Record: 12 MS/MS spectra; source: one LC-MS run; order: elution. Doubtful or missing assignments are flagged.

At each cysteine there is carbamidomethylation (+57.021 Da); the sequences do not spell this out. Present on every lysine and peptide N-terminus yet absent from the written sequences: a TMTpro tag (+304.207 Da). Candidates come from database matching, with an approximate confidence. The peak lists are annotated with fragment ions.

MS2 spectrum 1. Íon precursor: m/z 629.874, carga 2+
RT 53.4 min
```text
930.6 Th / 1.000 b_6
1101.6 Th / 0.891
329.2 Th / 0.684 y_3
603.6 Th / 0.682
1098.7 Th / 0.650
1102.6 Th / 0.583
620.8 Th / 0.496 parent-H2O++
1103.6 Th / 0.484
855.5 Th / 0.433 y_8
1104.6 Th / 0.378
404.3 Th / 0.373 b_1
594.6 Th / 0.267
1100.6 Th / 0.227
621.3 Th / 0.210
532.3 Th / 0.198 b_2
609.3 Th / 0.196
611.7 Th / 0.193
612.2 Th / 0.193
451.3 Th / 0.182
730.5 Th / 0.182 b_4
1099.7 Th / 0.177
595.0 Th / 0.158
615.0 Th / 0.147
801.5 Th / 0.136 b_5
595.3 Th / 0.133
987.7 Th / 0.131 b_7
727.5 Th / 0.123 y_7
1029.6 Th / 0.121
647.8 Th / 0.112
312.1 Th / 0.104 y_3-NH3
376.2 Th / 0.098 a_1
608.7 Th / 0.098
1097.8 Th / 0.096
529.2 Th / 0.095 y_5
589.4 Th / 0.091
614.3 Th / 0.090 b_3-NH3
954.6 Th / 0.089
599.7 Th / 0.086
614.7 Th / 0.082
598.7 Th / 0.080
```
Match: VQVVAEGPR, 0.99
Explained intensity: 39%
Bonds covered: 6 of 8
Protein match: acylphosphatase (KY5_5758, A0A291QGY8)
Protein positions: 46-54

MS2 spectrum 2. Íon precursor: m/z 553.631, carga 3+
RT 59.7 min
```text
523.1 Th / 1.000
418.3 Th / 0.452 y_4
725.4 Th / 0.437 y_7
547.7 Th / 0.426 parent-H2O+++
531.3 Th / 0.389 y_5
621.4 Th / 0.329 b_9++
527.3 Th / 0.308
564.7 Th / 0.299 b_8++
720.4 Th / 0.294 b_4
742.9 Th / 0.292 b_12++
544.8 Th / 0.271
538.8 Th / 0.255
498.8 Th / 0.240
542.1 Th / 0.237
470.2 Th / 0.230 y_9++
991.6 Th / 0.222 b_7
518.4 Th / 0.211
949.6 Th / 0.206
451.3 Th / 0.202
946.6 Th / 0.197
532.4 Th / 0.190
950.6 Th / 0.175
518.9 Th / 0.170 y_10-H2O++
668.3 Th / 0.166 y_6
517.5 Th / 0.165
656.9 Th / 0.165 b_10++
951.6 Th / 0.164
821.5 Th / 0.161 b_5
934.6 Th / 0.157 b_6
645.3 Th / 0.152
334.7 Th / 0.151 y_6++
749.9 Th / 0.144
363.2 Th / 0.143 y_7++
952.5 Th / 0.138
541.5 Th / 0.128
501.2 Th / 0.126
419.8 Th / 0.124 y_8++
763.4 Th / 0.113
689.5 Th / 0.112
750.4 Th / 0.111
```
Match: SVNDTLGHLAGDR, 0.99
Explained intensity: 49%
Bonds covered: 8 of 12

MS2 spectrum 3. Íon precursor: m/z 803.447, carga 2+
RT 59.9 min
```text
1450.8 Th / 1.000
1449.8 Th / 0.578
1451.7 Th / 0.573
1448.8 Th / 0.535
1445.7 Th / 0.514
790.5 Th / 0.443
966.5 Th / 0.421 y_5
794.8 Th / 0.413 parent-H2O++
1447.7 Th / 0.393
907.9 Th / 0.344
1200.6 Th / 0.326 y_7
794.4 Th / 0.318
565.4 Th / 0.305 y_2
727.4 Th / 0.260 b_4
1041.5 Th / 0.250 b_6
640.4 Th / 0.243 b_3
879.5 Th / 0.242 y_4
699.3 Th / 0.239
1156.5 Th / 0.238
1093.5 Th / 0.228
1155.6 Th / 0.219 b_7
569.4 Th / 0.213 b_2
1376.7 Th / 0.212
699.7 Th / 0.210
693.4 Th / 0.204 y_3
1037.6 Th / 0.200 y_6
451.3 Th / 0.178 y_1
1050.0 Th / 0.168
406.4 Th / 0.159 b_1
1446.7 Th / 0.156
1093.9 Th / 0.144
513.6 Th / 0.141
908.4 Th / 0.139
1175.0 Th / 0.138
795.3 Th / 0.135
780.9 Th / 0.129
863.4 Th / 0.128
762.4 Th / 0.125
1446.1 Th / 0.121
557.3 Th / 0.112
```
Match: TYASWQNK, 0.99
Explained intensity: 33%
Bonds covered: 7 of 7
Protein match: Luciferase-like domain-containing protein (KY5_5762c, A0A291QG57)
Protein positions: 247-254

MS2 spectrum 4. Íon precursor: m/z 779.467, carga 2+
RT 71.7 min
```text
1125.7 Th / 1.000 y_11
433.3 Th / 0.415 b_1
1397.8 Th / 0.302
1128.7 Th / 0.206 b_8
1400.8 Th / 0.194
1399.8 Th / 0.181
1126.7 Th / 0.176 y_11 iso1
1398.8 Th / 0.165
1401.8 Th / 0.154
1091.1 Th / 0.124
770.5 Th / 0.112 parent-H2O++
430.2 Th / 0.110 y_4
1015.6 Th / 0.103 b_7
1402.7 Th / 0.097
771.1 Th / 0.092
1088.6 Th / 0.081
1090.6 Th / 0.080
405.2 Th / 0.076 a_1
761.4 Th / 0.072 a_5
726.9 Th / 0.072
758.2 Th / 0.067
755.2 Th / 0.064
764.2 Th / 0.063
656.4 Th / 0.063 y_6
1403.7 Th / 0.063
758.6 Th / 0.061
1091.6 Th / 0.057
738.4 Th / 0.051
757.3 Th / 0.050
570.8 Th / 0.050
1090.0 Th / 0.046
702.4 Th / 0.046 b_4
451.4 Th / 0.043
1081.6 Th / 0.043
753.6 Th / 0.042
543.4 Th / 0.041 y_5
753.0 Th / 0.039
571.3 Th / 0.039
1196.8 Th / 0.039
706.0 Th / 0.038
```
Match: QPTASILLPTGR, 0.90
Explained intensity: 50%
Bonds covered: 5 of 11
Protein match: DNA primase/polymerase bifunctional N-terminal domain-containing protein (KY5_3560, A0A291QAJ0)
Protein positions: 88-99

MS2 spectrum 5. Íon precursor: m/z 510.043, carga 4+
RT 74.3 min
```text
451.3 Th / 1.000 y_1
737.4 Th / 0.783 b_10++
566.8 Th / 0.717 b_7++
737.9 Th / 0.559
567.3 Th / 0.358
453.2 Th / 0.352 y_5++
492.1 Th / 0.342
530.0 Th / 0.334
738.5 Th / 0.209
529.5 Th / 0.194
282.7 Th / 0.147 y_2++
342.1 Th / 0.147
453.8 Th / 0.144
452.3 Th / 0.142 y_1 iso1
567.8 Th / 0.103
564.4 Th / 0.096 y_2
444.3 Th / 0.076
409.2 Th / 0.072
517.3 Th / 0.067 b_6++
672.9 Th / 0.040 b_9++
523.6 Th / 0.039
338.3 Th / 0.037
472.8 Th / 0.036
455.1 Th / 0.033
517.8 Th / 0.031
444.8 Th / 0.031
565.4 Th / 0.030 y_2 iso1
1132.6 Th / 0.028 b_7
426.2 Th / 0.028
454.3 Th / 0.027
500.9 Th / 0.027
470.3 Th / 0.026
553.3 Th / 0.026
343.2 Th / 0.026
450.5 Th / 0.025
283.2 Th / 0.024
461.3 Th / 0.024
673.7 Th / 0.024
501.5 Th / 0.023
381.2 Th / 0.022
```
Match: HYVDTLVPDELK, 0.90
Explained intensity: 53%
Bonds covered: 5 of 11
Protein match: Phosphoenolpyruvate carboxylase (ppc, A0A291Q9V6)
Protein positions: 815-826

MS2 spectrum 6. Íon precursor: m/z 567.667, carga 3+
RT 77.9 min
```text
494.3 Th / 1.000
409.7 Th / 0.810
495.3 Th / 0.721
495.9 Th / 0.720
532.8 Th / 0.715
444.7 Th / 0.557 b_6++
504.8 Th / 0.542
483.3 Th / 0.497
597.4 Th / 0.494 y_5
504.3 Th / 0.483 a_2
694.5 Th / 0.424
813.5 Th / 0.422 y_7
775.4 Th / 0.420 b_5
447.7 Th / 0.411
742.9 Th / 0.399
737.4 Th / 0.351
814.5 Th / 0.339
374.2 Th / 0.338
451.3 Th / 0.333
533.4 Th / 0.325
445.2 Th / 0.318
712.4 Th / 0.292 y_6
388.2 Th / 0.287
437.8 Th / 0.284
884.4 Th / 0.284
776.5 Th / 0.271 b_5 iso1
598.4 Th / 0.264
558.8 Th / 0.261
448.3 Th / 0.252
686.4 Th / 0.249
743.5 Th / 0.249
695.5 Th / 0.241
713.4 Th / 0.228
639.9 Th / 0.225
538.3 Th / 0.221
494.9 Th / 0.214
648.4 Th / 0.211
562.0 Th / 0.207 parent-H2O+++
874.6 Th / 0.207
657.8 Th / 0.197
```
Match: QVGGELTDPVLLR, 0.90
Explained intensity: 21%
Bonds covered: 4 of 12
Protein match: Nodulin / glutamate-ammonia ligase-like protein (KY5_1856c, A0A291Q611)
Protein positions: 194-206

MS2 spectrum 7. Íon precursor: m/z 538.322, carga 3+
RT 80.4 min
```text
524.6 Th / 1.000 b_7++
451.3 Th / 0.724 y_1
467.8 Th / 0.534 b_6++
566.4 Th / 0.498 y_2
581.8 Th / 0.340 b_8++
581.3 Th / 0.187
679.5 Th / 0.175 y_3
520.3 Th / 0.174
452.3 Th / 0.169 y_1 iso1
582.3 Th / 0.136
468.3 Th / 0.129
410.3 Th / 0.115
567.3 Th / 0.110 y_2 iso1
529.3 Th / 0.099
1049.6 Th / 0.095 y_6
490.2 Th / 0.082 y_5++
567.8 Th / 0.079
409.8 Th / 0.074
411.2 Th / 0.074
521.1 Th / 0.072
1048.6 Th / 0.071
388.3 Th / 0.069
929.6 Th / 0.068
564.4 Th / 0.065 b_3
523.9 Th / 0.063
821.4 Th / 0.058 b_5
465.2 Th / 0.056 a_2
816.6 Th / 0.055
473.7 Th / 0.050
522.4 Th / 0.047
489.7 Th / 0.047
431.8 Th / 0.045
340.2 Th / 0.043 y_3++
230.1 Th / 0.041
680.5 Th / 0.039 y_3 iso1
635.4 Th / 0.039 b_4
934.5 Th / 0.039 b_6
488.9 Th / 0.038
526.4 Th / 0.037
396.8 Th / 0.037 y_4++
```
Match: TSAAWLIDK, 0.99
Explained intensity: 70%
Bonds covered: 6 of 8
Protein match: UDP-N-acetylenolpyruvoylglucosamine reductase (murB, A0ABY3WDT2)
Protein positions: 282-290

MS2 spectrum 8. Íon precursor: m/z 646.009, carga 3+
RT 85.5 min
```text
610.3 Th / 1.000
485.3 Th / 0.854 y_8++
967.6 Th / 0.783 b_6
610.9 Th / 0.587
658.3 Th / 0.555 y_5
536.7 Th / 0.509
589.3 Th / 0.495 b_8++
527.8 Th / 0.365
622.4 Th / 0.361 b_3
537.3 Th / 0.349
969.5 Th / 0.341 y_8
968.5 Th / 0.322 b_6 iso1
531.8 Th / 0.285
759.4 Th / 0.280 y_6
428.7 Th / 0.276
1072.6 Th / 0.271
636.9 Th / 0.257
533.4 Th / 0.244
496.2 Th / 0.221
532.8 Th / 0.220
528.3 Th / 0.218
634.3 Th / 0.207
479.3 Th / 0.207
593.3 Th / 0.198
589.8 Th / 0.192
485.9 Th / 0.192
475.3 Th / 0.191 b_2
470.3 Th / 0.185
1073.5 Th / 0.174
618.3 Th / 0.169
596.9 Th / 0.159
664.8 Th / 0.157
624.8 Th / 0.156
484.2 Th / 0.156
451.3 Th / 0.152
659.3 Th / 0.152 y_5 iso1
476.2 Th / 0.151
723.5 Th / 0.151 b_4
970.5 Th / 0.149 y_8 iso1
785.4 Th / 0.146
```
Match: AVFTDEPLTPEWAR, 0.90
Explained intensity: 38%
Bonds covered: 6 of 13
Protein match: Transcriptional regulator, TetR family (KY5_7727c, A0A291QMU0)
Protein positions: 168-181

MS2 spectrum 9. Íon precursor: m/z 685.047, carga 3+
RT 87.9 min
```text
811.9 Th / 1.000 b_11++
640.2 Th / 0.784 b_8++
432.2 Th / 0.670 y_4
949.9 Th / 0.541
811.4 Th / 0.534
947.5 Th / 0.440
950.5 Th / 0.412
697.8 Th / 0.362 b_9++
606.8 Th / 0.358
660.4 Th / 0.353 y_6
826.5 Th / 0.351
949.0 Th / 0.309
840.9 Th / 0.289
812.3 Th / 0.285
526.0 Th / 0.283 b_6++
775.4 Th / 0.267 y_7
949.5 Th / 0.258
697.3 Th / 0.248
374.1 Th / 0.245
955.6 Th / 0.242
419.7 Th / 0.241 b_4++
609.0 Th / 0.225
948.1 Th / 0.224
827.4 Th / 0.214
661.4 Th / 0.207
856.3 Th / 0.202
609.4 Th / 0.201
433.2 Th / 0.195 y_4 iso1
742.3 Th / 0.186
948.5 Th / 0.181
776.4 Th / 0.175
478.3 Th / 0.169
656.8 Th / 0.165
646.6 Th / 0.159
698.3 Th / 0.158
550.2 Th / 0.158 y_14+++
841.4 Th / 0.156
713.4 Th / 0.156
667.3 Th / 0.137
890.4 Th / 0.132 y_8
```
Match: TRFEIVLDDLDGTVR, 0.90
Explained intensity: 37%
Bonds covered: 7 of 14
Protein match: Uncharacterized protein (KY5_4624, A0A291QDF6)
Protein positions: 83-97

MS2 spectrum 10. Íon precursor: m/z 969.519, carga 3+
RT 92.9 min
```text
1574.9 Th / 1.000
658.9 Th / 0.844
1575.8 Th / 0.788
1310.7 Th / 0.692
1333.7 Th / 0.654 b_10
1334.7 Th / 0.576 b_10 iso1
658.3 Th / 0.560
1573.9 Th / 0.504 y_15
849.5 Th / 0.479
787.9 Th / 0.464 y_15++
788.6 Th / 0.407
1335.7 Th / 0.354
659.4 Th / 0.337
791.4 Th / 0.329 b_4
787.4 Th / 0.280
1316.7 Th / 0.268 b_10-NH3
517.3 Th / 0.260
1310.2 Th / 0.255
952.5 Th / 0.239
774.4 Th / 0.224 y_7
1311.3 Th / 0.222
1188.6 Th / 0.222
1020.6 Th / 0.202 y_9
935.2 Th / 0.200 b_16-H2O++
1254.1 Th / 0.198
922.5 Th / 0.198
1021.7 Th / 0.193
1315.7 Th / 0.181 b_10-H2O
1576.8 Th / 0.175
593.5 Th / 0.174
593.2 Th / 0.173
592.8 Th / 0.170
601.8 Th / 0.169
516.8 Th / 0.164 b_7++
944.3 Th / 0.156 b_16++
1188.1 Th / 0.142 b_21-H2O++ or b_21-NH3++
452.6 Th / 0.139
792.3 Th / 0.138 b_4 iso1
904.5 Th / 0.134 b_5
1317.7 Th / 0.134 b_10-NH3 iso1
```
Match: EDIEIAGSTIPANDGVVFSTALINR, 0.60

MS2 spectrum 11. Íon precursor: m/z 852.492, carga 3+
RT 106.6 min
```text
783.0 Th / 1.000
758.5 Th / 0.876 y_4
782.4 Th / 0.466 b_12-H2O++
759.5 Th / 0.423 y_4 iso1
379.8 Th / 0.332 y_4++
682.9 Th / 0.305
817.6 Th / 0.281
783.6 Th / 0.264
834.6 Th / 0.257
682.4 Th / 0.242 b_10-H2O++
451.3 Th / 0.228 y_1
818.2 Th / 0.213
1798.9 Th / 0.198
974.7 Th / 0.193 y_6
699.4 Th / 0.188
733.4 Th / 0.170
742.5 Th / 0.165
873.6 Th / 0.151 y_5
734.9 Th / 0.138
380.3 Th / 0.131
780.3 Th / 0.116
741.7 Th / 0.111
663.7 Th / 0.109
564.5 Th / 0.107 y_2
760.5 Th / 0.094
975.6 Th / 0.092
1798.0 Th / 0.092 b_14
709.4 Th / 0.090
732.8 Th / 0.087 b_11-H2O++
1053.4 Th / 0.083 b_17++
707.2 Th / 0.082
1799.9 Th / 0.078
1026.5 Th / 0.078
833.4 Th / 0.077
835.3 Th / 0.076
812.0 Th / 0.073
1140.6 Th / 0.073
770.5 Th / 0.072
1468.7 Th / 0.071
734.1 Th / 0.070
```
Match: AMVVVLEATYTVTDPPLK, 0.90
Explained intensity: 41%
Bonds covered: 5 of 17

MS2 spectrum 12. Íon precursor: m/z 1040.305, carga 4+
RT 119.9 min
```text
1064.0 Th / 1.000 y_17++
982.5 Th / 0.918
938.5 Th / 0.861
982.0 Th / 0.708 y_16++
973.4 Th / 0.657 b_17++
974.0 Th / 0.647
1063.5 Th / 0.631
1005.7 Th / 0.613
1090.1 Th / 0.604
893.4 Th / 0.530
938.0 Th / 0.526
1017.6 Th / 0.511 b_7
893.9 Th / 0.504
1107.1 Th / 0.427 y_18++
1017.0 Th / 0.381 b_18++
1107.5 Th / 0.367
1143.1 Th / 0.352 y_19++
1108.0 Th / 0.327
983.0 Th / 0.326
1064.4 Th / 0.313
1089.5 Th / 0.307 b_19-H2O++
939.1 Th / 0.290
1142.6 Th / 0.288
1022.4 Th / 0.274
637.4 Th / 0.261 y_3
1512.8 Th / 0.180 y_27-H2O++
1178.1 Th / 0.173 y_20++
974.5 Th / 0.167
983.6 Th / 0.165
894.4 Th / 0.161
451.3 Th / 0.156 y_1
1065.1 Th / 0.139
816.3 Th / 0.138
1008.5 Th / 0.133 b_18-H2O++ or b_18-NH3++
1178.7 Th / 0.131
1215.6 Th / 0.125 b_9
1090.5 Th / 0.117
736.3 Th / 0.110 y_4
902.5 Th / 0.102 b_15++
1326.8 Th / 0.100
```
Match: VVDITGQVVTEDATAAASYPAPVITDIYGEAVDAK, 0.90
Explained intensity: 38%
Bonds covered: 10 of 34
Protein match: Uncharacterized protein (KY5_6405c, A0A291QIZ3)
Protein positions: 143-177

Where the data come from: Species sampled: Streptomyces formicae. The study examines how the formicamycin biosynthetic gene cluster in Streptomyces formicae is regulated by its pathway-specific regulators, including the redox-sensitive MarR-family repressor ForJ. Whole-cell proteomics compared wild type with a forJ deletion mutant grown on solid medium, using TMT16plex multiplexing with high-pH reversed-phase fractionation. Sample conditions: material: whole-cell biomass; medium: SFM agar; time: 5 days growth. The proteins were cleaved with trypsin. Fragmentation by CID; spectra measured on Orbitrap Eclipse. Expect fragment mass errors of up to 0.5 m/z.